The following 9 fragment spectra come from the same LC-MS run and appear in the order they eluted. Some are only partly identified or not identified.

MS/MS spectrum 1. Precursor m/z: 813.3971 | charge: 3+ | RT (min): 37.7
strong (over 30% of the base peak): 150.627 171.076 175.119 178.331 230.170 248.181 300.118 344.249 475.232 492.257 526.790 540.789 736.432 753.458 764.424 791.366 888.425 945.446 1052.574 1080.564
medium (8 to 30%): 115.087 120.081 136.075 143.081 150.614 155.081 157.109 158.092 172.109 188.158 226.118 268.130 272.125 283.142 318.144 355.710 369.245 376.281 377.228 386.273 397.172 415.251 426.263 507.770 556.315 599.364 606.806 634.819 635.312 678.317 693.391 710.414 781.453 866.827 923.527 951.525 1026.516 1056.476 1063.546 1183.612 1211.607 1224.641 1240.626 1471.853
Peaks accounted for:
  175.119 y(1)
  492.257 y(4)
  678.317 y(6)
  791.366 y(7)
  888.425 y(8)
  945.446 y(9)
  386.273 b(1)
  710.414 b(5)
  355.710 b(5)++
  781.453 b(6)
  951.525 b(8)
  1080.564 b(9)
  540.789 b(9)++
  1211.607 b(10)
  634.819 b(11)++
  157.109 y(1)-H2O
  158.092 y(1)-NH3
  475.232 y(4)-NH3
  1056.476 y(10)-NH3
  426.263 b(2)-NH3
  693.391 b(5)-NH3
  764.424 b(6)-NH3
  1063.546 b(9)-NH3
  753.458 a(6)
  923.527 a(8)
  1052.574 a(9)
  1183.612 a(10)
  143.081 internal-P(ox)G-CO
  155.081 internal-GP
  171.076 internal-P(ox)G
  226.118 internal-PQ
  268.130 internal-GPP(ox)
  283.142 internal-GPQ
  300.118 internal-P(ox)GE
  318.144 internal-P(ox)GF
  397.172 internal-PP(ox)GE
  120.081 immonium F
  230.170 tag ion
Plausible peptides:
  (tmt)-RGPP(ox)GAP(ox)GEMGPQGPP(ox)GEP(ox)GFR, probability 70%
Observed mass: 2437.169 Da

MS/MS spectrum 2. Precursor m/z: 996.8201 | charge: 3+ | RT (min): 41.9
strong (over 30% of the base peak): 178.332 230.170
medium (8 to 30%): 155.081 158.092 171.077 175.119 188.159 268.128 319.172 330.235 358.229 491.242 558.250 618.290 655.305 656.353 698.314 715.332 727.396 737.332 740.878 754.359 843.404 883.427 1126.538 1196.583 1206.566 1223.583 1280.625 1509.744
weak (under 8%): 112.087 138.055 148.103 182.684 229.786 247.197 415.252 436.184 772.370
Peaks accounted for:
  175.119 y(1)
  319.172 y(3)
  618.290 y(6)
  715.332 y(7)
  772.370 y(8)
  843.404 y(9)
  1126.538 y(12)
  1223.583 y(13)
  1280.625 y(14)
  358.229 b(1)
  415.252 b(2)
  656.353 b(5)
  727.396 b(6)
  740.878 b(14)++
  883.427 b(17)++
  158.092 y(1)-NH3
  698.314 y(7)-NH3
  754.359 y(8)-H2O
  1206.566 y(13)-NH3
  1196.583 b(11)-NH3
  330.235 a(1)
  155.081 internal-GP
  171.077 internal-P(ox)G
  268.128 internal-GPP(ox)
  112.087 immonium R-NH3
  230.170 tag ion
Plausible peptides:
  (tmt)-QGPSGASGERGPP(ox)GPMGPP(ox)GLAGPP(ox)GESGR, probability 35%
Observed mass: 2987.438 Da

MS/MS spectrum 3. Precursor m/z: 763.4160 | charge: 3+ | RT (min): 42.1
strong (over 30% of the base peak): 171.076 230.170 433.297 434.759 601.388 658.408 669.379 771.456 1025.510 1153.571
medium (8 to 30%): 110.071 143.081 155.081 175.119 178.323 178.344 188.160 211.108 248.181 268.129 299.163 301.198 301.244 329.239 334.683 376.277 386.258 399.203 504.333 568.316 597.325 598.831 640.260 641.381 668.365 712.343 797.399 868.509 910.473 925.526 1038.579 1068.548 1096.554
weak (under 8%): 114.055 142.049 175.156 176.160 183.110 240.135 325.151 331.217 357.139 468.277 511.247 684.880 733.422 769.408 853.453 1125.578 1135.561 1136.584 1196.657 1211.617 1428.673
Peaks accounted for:
  376.277 y(1)
  433.297 y(2)
  504.333 y(3)
  601.388 y(4)
  301.198 y(4)++
  658.408 y(5)
  771.456 y(6)
  868.509 y(7)
  434.759 y(7)++
  925.526 y(8)
  1038.579 y(9)
  568.316 y(10)++
  331.217 b(1)
  641.381 y(5)-NH3
  268.129 internal-GPP(ox)
  325.151 internal-GPP(ox)G
  230.170 tag ion
Plausible peptides:
  (tmt)-TGPP(ox)GPSGISGPP(ox)GPP(ox)GPAGK(tmt), probability 65%
Observed mass: 2287.226 Da

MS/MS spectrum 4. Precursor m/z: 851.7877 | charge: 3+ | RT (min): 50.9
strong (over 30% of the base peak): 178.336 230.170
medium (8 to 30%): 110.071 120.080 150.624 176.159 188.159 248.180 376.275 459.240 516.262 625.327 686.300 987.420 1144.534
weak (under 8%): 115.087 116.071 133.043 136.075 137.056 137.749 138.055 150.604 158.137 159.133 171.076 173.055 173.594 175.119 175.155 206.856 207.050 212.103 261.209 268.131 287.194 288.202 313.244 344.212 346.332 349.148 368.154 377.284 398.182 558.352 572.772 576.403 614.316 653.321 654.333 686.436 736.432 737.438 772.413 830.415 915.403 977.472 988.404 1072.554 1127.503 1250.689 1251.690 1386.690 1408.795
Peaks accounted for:
  376.275 y(1)
  344.212 b(1)
  459.240 b(2)
  516.262 b(3)
  653.321 b(4)
  1144.534 b(8)
  572.772 b(8)++
  1127.503 b(8)-NH3
  625.327 a(4)
  398.182 internal-PNW
  110.071 immonium H
  120.080 immonium F
  136.075 immonium Y
  230.170 tag ion
Plausible peptides:
  (tmt)-NDGHYRGDPNWFMK(tmt)K(tmt) isolated at M+1, probability 85%
Modified residues: a TMT 6/10/11-plex tag on the N-terminus, a TMT 6/10/11-plex tag on K14 and a TMT 6/10/11-plex tag on K15
Observed mass: 2552.341 Da (M+1 peak)
Stretches of unproven order: Y5-D8, P9-K14

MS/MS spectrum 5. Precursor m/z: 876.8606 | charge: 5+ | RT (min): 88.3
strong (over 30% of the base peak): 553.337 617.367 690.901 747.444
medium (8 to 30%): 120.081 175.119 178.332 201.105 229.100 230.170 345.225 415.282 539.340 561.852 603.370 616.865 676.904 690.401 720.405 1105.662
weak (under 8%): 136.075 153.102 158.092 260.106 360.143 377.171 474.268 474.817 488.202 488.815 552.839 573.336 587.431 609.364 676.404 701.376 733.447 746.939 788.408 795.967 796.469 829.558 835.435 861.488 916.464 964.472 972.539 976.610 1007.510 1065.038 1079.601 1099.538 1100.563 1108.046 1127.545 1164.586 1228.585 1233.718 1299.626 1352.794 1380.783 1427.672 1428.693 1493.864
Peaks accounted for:
  175.119 y(1)
  345.225 y(3)
  474.268 y(4)
  573.336 y(5)
  720.405 y(6)
  835.435 y(7)
  964.472 y(8)
  1127.545 y(9)
  1228.585 y(10)
  1299.626 y(11)
  1427.672 y(12)
  1007.510 y(15)++
  1108.046 y(17)++
  1164.586 y(18)++
  587.431 b(1)
  829.558 b(3)
  415.282 b(3)++
  488.815 b(4)++
  1105.662 b(5)
  553.337 b(5)++
  1233.718 b(6)
  617.367 b(6)++
  1380.783 b(7)
  690.901 b(7)++
  1493.864 b(8)
  747.444 b(8)++
  795.967 b(9)++
  861.488 b(10)++
  158.092 y(1)-NH3
  1099.538 y(17)-NH3++
  1352.794 a(7)
  201.105 internal-PM-CO
  229.100 internal-PM
  260.106 internal-MQ
  360.143 internal-PMM
  488.202 internal-PMMQ
  701.376 internal-NNK(tmt)D
  120.081 immonium F
  136.075 immonium Y
  230.170 tag ion
  796.469 b(9)++ isotope
Plausible peptides:
  (tmt)-K(tmt)IEFEQFLPMMQAISNNK(tmt)DQATYEDFVEGLR isolated at M+1, probability 98%
Modified residues: a TMT 6/10/11-plex tag on the N-terminus, a TMT 6/10/11-plex tag on K1 and a TMT 6/10/11-plex tag on K18
Observed mass: 4379.267 Da (M+1 peak)
Stretches of unproven order: I2-E3, M11-A13, S15-N16, N17-D19, G29-L30

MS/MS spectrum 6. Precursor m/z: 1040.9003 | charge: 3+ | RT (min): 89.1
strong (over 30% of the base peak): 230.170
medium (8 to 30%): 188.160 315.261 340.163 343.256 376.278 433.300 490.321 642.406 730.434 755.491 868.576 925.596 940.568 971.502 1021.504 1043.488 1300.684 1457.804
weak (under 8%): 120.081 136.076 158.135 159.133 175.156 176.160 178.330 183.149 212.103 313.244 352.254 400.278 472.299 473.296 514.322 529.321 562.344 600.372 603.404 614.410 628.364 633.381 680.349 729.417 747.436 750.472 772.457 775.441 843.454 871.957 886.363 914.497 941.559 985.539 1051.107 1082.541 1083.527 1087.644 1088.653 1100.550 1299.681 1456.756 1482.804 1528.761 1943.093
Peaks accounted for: no ion series assigned
Plausible peptides: not identified
Observed mass: 3119.679 Da

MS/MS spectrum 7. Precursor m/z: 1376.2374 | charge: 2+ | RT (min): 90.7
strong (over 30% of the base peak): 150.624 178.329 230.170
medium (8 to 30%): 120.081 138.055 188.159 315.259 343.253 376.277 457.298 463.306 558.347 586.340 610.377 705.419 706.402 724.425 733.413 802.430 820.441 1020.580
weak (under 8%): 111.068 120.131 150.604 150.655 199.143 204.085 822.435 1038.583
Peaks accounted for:
  376.277 y(1)
  463.306 y(2)
  610.377 y(3)
  724.425 y(4)
  822.435 y(12)++
  343.253 b(1)
  457.298 b(2)
  586.340 b(3)
  733.413 b(4)
  820.441 b(5)
  706.402 y(4)-H2O
  802.430 b(5)-H2O
  315.259 a(1)
  558.347 a(3)
  705.419 a(4)
  199.143 internal-VV
  120.081 immonium F
  230.170 tag ion
Plausible peptides:
  (tmt)-INEFSISSFC(cam)TVVDVVNFSK(tmt) isolated at M+1, probability 99%
Modified residues: a TMT 6/10/11-plex tag on the N-terminus, carbamidomethylation on C10 and a TMT 6/10/11-plex tag on K20
Observed mass: 2750.460 Da (M+1 peak)
Stretches of unproven order: I6-S8, F9-V16

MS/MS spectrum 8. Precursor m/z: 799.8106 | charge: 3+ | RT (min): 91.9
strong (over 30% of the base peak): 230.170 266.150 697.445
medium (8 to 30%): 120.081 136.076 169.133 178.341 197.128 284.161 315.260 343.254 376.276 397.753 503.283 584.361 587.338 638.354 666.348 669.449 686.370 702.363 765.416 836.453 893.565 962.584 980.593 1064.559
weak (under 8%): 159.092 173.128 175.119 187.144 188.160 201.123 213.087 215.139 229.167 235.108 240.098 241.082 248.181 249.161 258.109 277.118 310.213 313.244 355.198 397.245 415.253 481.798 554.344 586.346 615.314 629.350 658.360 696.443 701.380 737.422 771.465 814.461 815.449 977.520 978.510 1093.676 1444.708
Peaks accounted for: no ion series assigned
Plausible peptides: no confident match
Observed mass: 2396.410 Da

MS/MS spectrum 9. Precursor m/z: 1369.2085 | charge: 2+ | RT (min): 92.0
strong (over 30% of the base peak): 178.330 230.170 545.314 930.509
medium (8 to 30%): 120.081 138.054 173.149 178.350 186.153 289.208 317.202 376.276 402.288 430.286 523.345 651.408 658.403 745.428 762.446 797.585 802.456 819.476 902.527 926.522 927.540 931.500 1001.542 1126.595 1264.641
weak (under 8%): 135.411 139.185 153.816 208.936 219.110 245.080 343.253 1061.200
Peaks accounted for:
  376.276 y(1)
  523.345 y(2)
  651.408 y(3)
  926.522 y(5)
  1126.595 y(7)
  317.202 b(1)
  430.286 b(2)
  545.314 b(3)
  658.403 b(4)
  745.428 b(5)
  802.456 b(6)
  930.509 b(7)
  1001.542 b(8)
  762.446 y(4)-NH3
  289.208 a(1)
  402.288 a(2)
  120.081 immonium F
  230.170 tag ion
Plausible peptides:
  (tmt)-SLDLSGQAFDEAFAEFQQFK(tmt) isolated at M+1, probability 99%
Modified residues: a TMT 6/10/11-plex tag on the N-terminus and a TMT 6/10/11-plex tag on K20
Observed mass: 2736.402 Da (M+1 peak)
Stretches of unproven order: F9-F13, A14-E15, F16-Q17

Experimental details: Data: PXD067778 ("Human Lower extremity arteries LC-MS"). The specimen is from Homo sapiens. Experimental condition: material: lower extremity artery. Proteins were digested with trypsin. MS/MS on TripleTOF 5600, fragmentation by HCD.